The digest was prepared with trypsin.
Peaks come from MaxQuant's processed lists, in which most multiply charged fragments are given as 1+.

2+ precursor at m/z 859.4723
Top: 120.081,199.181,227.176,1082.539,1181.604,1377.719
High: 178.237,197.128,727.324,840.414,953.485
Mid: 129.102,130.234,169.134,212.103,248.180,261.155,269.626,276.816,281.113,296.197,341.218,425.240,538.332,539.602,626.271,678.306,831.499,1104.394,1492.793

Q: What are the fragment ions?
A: 129.102 -> y1-18 | 169.134 -> int. PV-28 | 197.128 -> int. PV | 199.181 -> a2 | 212.103 -> int. NP | 227.176 -> b2 | 261.155 -> y2 | 296.197 -> int. PVV | 341.218 -> b3 | 425.240 -> int. PVVE | 626.271 -> y5 | 727.324 -> y6 | 840.414 -> y7 | 953.485 -> y8 | 1082.539 -> y9 | 1181.604 -> y10 | 1377.719 -> y12

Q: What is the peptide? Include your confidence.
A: ILNPVVELLTSDYNK, 0.99

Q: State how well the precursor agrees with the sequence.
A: Error +0.1 ppm vs. calculated m/z 859.4722.

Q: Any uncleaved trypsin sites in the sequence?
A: The peptide contains none.

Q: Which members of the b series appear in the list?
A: b2 and b3.